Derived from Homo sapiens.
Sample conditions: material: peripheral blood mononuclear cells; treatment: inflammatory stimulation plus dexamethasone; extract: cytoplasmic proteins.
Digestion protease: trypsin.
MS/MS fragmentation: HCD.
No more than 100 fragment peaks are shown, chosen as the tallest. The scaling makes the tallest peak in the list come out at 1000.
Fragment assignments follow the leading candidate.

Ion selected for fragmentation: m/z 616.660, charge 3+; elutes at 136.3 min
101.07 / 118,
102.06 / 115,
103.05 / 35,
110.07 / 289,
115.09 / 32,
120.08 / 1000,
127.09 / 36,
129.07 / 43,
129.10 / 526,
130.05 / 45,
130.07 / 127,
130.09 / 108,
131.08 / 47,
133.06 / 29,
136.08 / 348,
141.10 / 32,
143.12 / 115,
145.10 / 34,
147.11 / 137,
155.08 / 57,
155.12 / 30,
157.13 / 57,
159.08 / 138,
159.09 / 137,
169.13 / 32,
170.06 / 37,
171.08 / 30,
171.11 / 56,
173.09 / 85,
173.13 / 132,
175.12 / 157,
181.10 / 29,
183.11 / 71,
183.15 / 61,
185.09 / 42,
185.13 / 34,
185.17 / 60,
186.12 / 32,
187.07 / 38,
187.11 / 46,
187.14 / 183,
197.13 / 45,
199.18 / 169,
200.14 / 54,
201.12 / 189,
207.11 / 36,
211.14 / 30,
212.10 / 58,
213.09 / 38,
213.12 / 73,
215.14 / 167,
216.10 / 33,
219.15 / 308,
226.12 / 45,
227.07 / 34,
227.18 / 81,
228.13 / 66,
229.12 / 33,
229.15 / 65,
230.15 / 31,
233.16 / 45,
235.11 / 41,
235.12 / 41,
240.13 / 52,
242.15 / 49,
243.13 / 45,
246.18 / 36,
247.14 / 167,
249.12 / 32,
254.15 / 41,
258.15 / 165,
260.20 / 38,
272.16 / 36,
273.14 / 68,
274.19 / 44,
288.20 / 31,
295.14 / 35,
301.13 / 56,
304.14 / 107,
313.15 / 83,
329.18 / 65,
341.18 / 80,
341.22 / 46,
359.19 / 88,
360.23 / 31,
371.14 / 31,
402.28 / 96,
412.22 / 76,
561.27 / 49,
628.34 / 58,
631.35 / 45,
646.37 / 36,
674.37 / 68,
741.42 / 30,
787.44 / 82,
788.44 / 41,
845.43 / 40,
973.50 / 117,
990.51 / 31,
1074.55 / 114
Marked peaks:
- y1, 147.11
- y3, 402.28
- y5, 631.35
- y7, 787.44
- y9, 973.50
- y10, 1074.55
- b2, 247.14
- b3, 360.23
- y1-H2O, 129.10
- y1-NH3, 130.09
- a2, 219.15
- E immonium, 102.06
- F immonium, 120.08
- W immonium, 159.09
Proposed peptide: FVLIN[Deamidated]WTGEGVNDVRK (confident)
Molecular formula: C84H130N22O25; Theoretical neutral mass: 1846.9577 Da; Matched intensity: 34%; Cleavages seen: 8 of 15; Protein's organism: Homo sapiens; Measured neutral mass: 1846.958 Da; Order not fixed by the main ion series: F1-V2, I4-W6, G8-E9, G10-V11, N12-D13, V14-R15